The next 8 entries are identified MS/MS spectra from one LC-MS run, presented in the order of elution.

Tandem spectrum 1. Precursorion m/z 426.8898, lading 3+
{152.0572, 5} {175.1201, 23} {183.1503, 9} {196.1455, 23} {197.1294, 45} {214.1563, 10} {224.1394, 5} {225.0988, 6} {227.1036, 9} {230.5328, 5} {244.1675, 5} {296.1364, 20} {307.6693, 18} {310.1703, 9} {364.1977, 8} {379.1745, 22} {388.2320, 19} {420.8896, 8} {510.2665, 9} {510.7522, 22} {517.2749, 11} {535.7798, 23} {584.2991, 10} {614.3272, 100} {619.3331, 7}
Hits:
- QIQTGHPEAAAR - fairly high
Modified residues: none | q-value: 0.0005
Ion assignments: 614.3272 (y6), 175.1201 (y1), 510.7522 (y10-NH3++), 296.1364 (internal TGH), 388.2320 (y4), 307.6693 (y6++), 517.2749 (y5), 214.1563 (a2), 510.2665 (b5-H2O), 227.1036 (internal PE), 420.8896 (precursor-H2O+++), 224.1394 (b2-H2O)

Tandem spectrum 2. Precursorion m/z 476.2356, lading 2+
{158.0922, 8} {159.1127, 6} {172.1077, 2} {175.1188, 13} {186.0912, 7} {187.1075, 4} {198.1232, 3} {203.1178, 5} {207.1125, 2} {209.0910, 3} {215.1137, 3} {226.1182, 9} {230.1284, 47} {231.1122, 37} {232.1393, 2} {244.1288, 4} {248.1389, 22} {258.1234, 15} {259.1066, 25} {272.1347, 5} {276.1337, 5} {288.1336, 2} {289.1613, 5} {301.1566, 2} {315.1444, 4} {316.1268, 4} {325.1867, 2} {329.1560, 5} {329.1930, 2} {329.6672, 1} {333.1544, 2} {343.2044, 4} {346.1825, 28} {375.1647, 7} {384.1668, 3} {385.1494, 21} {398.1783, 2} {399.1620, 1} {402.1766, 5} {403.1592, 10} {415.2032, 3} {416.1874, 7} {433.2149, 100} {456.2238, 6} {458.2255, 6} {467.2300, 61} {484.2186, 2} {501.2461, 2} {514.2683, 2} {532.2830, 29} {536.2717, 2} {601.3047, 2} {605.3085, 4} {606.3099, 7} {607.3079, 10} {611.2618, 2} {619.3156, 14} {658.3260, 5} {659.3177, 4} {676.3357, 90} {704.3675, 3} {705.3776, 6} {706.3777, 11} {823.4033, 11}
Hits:
- QFGSVSGGGR - high
Modified residues: none | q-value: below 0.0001
Ion assignments: 433.2149 (y5), 676.3357 (y8), 467.2300 (precursor-H2O++), 532.2830 (y6), 346.1825 (y4), 259.1066 (b2-NH3), 248.1389 (a2), 258.1234 (b2-H2O), 619.3156 (y7), 175.1188 (y1), 823.4033 (y9), 403.1592 (b4-NH3), 226.1182 (internal GSV-H2O), 158.0922 (y1-NH3), 416.1874 (y5-NH3), 159.1127 (internal SV-CO), 329.1560 (y4-NH3), 272.1347 (y3-NH3), 402.1766 (b4-H2O), 658.3260 (y8-H2O), 276.1337 (b2), 289.1613 (y3), 187.1075 (internal SV), 316.1268 (b3-NH3), 244.1288 (internal GSV), 315.1444 (b3-H2O), 215.1137 (y2-NH3), 415.2032 (y5-H2O), 301.1566 (y7-H2O++), 232.1393 (y2), 601.3047 (y7-H2O), 333.1544 (b3), 501.2461 (b5-H2O), 514.2683 (y6-H2O), 329.6672 (y8-H2O++)

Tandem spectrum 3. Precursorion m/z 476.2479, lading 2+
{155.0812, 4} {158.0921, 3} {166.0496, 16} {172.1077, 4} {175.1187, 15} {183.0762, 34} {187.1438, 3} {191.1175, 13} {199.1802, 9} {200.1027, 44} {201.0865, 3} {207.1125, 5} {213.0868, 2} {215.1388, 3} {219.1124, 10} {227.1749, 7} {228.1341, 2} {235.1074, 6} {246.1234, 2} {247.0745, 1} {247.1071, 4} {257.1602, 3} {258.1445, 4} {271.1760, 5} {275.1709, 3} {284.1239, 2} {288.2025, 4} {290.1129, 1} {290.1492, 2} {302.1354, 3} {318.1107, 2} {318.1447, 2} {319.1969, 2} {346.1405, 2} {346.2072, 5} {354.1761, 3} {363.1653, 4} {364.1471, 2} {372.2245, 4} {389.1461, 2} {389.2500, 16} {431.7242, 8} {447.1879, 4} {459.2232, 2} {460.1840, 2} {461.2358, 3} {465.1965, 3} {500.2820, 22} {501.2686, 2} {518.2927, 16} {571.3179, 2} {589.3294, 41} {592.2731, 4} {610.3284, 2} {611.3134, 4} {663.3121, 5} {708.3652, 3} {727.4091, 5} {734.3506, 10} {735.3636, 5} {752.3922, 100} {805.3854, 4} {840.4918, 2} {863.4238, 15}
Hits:
- AQYAETIR - high
Modified residues: none | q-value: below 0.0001
Ion assignments: 752.3922 (y6), 200.1027 (b2), 589.3294 (y5), 183.0762 (b2-NH3), 500.2820 (y4-H2O), 518.2927 (y4), 389.2500 (y3), 175.1187 (y1), 863.4238 (y7-NH3), 431.7242 (y7-H2O++), 235.1074 (internal YA), 735.3636 (y6-NH3), 207.1125 (internal YA-CO), 271.1760 (y2-NH3), 288.2025 (y2), 172.1077 (a2), 372.2245 (y3-NH3), 363.1653 (b3), 187.1438 (internal TI-CO), 215.1388 (internal TI), 158.0921 (y1-NH3), 465.1965 (internal YAET), 201.0865 (internal AE), 302.1354 (internal AET), 346.1405 (b3-NH3), 364.1471 (internal YAE), 284.1239 (internal AET-H2O), 501.2686 (y4-NH3), 571.3179 (y5-H2O)
Apparently also in the isolation window: FAAAMDAQK (2+), giving 219.1124 (b2), 275.1709 (y2), 290.1492 (b3), 346.2072 (y3), 461.2358 (y4), 592.2731 (y5), 663.3121 (y6), 734.3506 (y7), 805.3854 (y8)

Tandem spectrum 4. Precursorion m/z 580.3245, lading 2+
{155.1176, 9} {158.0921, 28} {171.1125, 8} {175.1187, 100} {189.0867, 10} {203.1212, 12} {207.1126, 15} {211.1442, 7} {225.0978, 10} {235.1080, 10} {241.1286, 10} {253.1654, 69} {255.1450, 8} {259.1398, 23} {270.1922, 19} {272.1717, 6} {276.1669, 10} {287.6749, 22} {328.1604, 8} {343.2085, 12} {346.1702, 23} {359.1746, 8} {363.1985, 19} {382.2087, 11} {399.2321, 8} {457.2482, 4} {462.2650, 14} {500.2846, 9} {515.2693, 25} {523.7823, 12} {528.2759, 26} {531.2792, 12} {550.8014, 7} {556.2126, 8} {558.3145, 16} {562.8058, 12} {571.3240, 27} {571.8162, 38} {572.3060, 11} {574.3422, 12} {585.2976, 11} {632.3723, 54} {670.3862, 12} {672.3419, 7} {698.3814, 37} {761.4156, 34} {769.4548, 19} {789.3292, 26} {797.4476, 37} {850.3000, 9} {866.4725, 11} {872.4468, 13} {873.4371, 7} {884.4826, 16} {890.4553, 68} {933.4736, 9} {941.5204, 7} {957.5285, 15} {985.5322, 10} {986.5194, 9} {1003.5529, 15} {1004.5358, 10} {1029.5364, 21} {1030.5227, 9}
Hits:
- LREEGLVSTR - high
Modified residues: none | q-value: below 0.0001
Ion assignments: 175.1187 (y1), 253.1654 (b2-NH3), 890.4553 (y8), 632.3723 (y6), 571.8162 (precursor-NH3++), 797.4476 (b7), 698.3814 (b6), 761.4156 (y7), 158.0921 (y1-NH3), 571.3240 (precursor-H2O++), 528.2759 (b4), 515.2693 (y9-NH3++), 346.1702 (y3-NH3), 259.1398 (y2-NH3), 1029.5364 (y9-NH3), 270.1922 (b2), 769.4548 (a7), 363.1985 (y3), 884.4826 (b8), 957.5285 (a9), 462.2650 (y4), 872.4468 (y8-H2O), 523.7823 (y9++), 670.3862 (a6), 866.4725 (b8-H2O), 382.2087 (b3-NH3), 585.2976 (b5), 985.5322 (b9), 276.1669 (y2), 189.0867 (internal ST), 500.2846 (a4), 399.2321 (b3), 171.1125 (internal GL), 873.4371 (y8-NH3)

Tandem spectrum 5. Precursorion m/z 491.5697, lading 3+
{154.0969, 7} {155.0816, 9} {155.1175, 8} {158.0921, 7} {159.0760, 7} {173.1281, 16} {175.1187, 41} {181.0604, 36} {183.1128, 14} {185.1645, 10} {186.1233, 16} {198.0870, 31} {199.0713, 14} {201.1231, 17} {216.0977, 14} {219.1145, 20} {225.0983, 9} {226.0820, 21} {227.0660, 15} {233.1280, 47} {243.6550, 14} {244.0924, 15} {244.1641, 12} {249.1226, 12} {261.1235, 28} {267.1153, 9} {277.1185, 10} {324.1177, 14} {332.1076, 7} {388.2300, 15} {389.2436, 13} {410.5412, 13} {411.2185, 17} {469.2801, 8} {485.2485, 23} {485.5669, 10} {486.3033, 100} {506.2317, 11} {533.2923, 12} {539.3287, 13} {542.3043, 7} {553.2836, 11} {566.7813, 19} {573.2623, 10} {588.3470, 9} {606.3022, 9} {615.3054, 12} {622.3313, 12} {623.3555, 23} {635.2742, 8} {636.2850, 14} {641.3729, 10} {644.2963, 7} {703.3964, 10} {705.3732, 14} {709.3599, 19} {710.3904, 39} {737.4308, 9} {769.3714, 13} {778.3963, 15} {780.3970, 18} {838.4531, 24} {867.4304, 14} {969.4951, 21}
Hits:
- QDPYMQSHPLTR - high
Modified residues: none | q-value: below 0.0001
Ion assignments: 486.3033 (y4), 233.1280 (internal PY-CO), 175.1187 (y1), 710.3904 (y6), 261.1235 (internal PY), 838.4531 (y7), 485.2485 (y8++), 623.3555 (y5), 226.0820 (b2-H2O), 969.4951 (y8), 566.7813 (y9++), 411.2185 (y7-NH3++), 186.1233 (y3-H2O++), 227.0660 (b2-NH3), 244.0924 (b2), 216.0977 (a2), 243.6550 (y4++), 324.1177 (b3-NH3), 410.5412 (y10+++), 615.3054 (y10++), 485.5669 (precursor-H2O+++), 225.0983 (internal SH), 606.3022 (y10-H2O++), 469.2801 (y4-NH3), 158.0921 (y1-NH3)

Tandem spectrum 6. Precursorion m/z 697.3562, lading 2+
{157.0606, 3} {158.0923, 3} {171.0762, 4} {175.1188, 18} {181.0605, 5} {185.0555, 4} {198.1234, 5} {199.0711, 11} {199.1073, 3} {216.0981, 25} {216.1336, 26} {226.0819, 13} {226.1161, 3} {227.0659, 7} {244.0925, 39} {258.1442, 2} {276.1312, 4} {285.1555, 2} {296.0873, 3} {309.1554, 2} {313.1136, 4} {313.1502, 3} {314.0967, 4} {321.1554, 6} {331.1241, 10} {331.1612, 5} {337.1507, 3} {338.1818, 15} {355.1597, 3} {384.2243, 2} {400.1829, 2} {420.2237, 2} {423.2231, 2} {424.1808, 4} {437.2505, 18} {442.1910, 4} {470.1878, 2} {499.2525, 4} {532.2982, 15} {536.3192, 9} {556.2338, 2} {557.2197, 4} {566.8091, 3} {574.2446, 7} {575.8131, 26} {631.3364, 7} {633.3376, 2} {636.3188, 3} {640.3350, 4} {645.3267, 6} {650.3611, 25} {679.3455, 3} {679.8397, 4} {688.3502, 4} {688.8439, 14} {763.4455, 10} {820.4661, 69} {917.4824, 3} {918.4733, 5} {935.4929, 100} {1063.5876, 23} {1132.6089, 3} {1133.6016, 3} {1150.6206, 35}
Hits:
- NESKDGLNVVYR - high
Modified residues: none | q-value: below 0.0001
Ion assignments: 935.4929 (y8), 820.4661 (y7), 244.0925 (b2), 1150.6206 (y10), 575.8131 (y10++), 216.1336 (internal SK), 650.3611 (y5), 216.0981 (a2), 1063.5876 (y9), 175.1188 (y1), 437.2505 (y3), 338.1818 (y2), 532.2982 (y9++), 688.8439 (precursor-NH3++), 226.0819 (b2-H2O), 331.1241 (b3), 763.4455 (y6), 536.3192 (y4), 227.0659 (b2-NH3), 574.2446 (b5), 321.1554 (y2-NH3), 198.1234 (internal SK-H2O), 331.1612 (internal SKD), 918.4733 (y8-NH3), 314.0967 (b3-NH3), 313.1136 (b3-H2O), 557.2197 (b5-NH3), 640.3350 (y11++), 688.3502 (precursor-H2O++), 442.1910 (b4-NH3), 1133.6016 (y10-NH3), 566.8091 (y10-H2O++), 313.1502 (internal SKD-H2O), 1132.6089 (y10-H2O), 917.4824 (y8-H2O), 158.0923 (y1-NH3), 633.3376 (y5-NH3), 556.2338 (b5-H2O), 384.2243 (internal GLNV), 420.2237 (y3-NH3), 285.1555 (internal GLN), 400.1829 (internal DGLN)

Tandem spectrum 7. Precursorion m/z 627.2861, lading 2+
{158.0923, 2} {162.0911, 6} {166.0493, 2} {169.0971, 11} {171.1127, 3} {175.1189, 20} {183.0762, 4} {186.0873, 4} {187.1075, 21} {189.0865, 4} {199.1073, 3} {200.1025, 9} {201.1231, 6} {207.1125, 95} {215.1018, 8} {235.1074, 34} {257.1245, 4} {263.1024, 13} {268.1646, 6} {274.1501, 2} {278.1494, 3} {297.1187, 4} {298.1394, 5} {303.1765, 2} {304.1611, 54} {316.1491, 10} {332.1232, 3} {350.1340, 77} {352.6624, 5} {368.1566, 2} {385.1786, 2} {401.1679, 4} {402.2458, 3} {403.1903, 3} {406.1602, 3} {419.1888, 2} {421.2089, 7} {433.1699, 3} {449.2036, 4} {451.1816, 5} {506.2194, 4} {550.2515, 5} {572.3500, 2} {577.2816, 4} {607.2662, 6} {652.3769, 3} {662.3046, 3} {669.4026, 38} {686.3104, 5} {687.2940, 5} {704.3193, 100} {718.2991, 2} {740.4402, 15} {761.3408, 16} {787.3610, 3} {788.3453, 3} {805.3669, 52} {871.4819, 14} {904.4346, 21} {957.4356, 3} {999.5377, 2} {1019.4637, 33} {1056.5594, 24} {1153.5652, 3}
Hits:
- SFDVTPTSDER - high
Modified residues: none | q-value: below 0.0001
Ion assignments: 704.3193 (y6), 207.1125 (a2), 350.1340 (b3), 304.1611 (y2), 805.3669 (y7), 235.1074 (b2), 1019.4637 (y9), 904.4346 (y8), 187.1075 (internal DV-CO), 175.1189 (y1), 263.1024 (internal FD), 316.1491 (internal DVT), 215.1018 (internal DV), 421.2089 (a4), 201.1231 (internal VT), 607.2662 (y5), 686.3104 (y6-H2O), 687.2940 (y6-NH3), 298.1394 (internal DVT-H2O), 352.6624 (y6++), 550.2515 (b5), 506.2194 (y4), 401.1679 (internal PTSD), 449.2036 (b4), 189.0865 (internal TS), 332.1232 (b3-H2O), 171.1127 (internal TP-CO), 199.1073 (internal TP), 403.1903 (y7++), 787.3610 (y7-H2O), 788.3453 (y7-NH3), 419.1888 (y3), 158.0923 (y1-NH3)

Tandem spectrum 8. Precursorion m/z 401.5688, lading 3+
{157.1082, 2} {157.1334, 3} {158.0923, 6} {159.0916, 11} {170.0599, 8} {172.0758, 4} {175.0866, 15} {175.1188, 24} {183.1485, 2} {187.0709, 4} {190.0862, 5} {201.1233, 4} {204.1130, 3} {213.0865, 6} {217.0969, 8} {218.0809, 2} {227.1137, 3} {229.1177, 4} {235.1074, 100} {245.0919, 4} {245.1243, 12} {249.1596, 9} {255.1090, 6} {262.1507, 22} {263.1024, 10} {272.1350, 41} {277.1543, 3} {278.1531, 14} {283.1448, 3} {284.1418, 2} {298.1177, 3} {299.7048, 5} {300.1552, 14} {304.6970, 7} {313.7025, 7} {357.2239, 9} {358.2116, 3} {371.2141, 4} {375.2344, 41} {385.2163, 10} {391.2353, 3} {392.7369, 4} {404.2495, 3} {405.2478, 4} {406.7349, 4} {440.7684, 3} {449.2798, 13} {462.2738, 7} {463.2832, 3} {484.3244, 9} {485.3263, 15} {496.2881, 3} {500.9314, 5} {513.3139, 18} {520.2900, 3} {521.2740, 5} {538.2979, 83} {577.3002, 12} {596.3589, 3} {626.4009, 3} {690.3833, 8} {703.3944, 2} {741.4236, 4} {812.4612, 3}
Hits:
- RDIKLDALMK - high
Modified residues: none | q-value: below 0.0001
Ion assignments: 272.1350 (b2), 513.3139 (b4), 300.1552 (internal LDA), 278.1531 (y2), 577.3002 (y5), 385.2163 (b3), 357.2239 (a3), 690.3833 (y6), 313.7025 (b5++), 462.2738 (y4), 304.6970 (b5-H2O++), 255.1090 (b2-NH3), 406.7349 (b7++), 371.2141 (b6++), 741.4236 (b6), 496.2881 (b4-NH3), 626.4009 (b5), 391.2353 (y3), 812.4612 (b7)

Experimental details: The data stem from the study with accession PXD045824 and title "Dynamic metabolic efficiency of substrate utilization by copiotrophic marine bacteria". Species listed for the study: Alteromonas macleodii and Ruegeria pomeroyi DSS-3. Two copiotrophic marine bacteria, Ruegeria pomeroyi DSS-3 and Alteromonas macleodii MIT1002, were grown in batch culture on glucose, acetate, or both at equal carbon equivalents. Growth, uptake, respiration and gene and protein expression were followed through the growth cycle to understand determinants of bacterial growth and carbon use efficiency. Proteomes of biological triplicates were measured by label-free LC-MS/MS. The peptides result from digestion with trypsin. The peptides were measured on Orbitrap Fusion.